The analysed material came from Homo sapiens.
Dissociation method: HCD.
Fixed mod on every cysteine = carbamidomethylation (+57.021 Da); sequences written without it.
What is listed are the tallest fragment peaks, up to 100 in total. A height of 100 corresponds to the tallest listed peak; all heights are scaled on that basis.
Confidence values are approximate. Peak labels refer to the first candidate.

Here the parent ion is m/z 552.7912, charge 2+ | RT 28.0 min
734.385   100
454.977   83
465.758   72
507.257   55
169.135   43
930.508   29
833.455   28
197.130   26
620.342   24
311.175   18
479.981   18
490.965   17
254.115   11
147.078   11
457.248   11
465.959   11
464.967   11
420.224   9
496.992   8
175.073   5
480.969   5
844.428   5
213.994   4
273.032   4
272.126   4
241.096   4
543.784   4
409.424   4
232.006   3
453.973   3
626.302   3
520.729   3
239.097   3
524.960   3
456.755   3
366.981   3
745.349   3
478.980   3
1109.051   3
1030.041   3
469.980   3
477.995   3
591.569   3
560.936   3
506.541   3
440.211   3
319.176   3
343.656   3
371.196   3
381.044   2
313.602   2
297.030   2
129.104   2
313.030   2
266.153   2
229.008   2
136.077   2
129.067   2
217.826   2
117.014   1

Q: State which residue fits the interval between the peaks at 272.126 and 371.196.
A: The step is 99.070; valine (V) has residue mass 99.068 and matches it.

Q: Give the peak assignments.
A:
m/z 319.176: y3 +SGR
m/z 420.224: y4 +T
m/z 507.257: y5 +S
m/z 620.342: y6 +L
m/z 734.385: y7 +N
m/z 833.455: y8 +V
m/z 930.508: y9 +P
m/z 465.758: y9(2+)
m/z 175.073: b2 +SS
m/z 272.126: b3 +P
m/z 371.196: b4 +V
m/z 456.755: y9-H2O(2+)
m/z 457.248: y9-NH3(2+)
m/z 254.115: b3-H2O
m/z 147.078: a2
m/z 543.784: parent-H2O(2+)
m/z 169.135: internal PV-CO
m/z 197.130: internal PV
m/z 311.175: internal PVN

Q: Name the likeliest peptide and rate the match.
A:
1) SSPVNLSTSGR (99%)